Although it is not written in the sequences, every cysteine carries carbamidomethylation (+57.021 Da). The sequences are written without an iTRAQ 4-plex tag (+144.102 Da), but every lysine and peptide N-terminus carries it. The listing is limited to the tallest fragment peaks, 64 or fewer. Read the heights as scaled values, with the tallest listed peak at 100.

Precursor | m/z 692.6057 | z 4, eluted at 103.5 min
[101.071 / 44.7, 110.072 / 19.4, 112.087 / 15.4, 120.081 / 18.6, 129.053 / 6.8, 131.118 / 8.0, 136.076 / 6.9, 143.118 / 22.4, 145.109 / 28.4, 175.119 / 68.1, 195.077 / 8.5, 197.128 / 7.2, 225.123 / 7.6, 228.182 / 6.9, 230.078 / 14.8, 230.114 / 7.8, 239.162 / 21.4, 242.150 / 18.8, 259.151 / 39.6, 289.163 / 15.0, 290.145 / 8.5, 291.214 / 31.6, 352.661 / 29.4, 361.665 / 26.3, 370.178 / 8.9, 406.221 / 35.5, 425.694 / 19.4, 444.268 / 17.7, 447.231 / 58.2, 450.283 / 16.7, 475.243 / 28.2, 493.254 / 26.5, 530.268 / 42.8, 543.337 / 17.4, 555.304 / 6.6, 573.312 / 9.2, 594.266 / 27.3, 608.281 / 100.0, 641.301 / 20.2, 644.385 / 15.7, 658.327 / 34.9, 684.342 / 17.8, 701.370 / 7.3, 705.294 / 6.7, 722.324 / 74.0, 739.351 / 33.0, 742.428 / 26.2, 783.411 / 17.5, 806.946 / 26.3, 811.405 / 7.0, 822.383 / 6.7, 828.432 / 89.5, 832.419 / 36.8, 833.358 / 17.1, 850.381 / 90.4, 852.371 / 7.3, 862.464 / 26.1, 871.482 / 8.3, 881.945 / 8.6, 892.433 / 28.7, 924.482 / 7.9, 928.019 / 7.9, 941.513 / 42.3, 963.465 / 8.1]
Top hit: NFSDNQLQEGKNVIGLQM(+15.99)GTNR [near certain, 99%]
Modifications: oxidation on M18 | Intensity explained: 72% | Bonds covered: 15 of 21 | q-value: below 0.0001 | Protein match: Transgelin-2 (Tagln2, Q9WVA4) | Organism: Mus musculus
Ions assigned:
[101.071 / 44.7 = imm(Q), 110.072 / 19.4 = ?, 112.087 / 15.4 = imm(R-NH3), 120.081 / 18.6 = imm(F), 129.053 / 6.8 = ?, 131.118 / 8.0 = ?, 136.076 / 6.9 = ?, 143.118 / 22.4 = ?, 145.109 / 28.4 = tag ion, 175.119 / 68.1 = y1, 195.077 / 8.5 = ?, 197.128 / 7.2 = ?, 225.123 / 7.6 = ?, 228.182 / 6.9 = ?, 230.078 / 14.8 = internal DN, 230.114 / 7.8 = ?, 239.162 / 21.4 = ?, 242.150 / 18.8 = internal QL, 259.151 / 39.6 = b1, 289.163 / 15.0 = y2, 290.145 / 8.5 = ?, 291.214 / 31.6 = ?, 352.661 / 29.4 = y6-H2O 2+, 361.665 / 26.3 = y6 2+, 370.178 / 8.9 = ?, 406.221 / 35.5 = b2, 425.694 / 19.4 = ?, 444.268 / 17.7 = internal GKN, 447.231 / 58.2 = y4, 450.283 / 16.7 = ?, 475.243 / 28.2 = b3-H2O, 493.254 / 26.5 = b3, 530.268 / 42.8 = y5-CH4SO, 543.337 / 17.4 = internal GKNV, 555.304 / 6.6 = ?, 573.312 / 9.2 = internal EGKN, 594.266 / 27.3 = y5, 608.281 / 100.0 = b4, 641.301 / 20.2 = ?, 644.385 / 15.7 = ?, 658.327 / 34.9 = y6-CH4SO, 684.342 / 17.8 = ?, 701.370 / 7.3 = ?, 705.294 / 6.7 = b5-NH3, 722.324 / 74.0 = b5, 739.351 / 33.0 = ?, 742.428 / 26.2 = ?, 783.411 / 17.5 = ?, 806.946 / 26.3 = ?, 811.405 / 7.0 = ?, 822.383 / 6.7 = a6, 828.432 / 89.5 = y8-CH4SO, 832.419 / 36.8 = b12 2+, 833.358 / 17.1 = b6-NH3, 850.381 / 90.4 = b6, 852.371 / 7.3 = ?, 862.464 / 26.1 = ?, 871.482 / 8.3 = ?, 881.945 / 8.6 = b13 2+, 892.433 / 28.7 = y8, 924.482 / 7.9 = ?, 928.019 / 7.9 = ?, 941.513 / 42.3 = y9-CH4SO, 963.465 / 8.1 = b7]

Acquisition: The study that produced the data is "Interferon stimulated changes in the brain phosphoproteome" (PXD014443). This sample is of Mus musculus origin. The enzyme used for digestion was trypsin. For these measurements the instrument was Q Exactive.